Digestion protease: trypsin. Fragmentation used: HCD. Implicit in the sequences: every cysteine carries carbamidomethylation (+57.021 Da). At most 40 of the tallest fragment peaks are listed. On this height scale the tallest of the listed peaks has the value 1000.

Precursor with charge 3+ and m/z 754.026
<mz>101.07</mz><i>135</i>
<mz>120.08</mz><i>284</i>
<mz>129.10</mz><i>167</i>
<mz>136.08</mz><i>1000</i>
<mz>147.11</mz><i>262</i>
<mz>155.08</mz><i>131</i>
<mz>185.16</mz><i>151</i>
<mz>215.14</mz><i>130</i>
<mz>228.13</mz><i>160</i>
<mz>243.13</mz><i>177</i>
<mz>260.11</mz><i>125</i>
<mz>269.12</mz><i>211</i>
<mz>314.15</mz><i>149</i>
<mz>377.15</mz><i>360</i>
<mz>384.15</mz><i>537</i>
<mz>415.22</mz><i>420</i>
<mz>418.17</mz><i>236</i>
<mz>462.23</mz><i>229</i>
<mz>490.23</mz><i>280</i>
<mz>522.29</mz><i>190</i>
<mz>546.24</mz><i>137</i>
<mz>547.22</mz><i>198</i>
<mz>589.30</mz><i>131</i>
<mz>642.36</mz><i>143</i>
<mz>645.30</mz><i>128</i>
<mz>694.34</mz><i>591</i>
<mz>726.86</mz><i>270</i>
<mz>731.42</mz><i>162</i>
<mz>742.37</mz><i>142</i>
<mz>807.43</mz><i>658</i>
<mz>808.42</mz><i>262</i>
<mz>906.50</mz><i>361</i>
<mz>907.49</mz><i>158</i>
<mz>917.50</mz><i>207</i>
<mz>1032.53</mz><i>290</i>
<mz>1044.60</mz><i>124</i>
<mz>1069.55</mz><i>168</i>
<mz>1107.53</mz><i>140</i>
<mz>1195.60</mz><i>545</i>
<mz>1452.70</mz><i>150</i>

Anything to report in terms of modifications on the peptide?
No, nothing to report.

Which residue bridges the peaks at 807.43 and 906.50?
The gap equals 99.07 and corresponds to valine (V), which has a residue mass of 99.07.

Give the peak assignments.
147.11 (y1); 522.29 (y4); 694.34 (y6); 807.43 (y7); 906.50 (y8); 1069.55 (y9); 1452.70 (y13); 726.86 (y13^2); 260.11 (b2); 418.17 (b4); 645.30 (b7); 129.10 (y1-H2O); 155.08 (PG internal); 228.13 (AVG internal); 269.12 (PGN internal); 384.15 (PGND internal); 547.22 (PGNDY internal); 120.08 (Imm-F); 136.08 (Imm-Y)

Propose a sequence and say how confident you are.
* VCSAVGAYPGNDYVLGDDFLK [confident, 99%]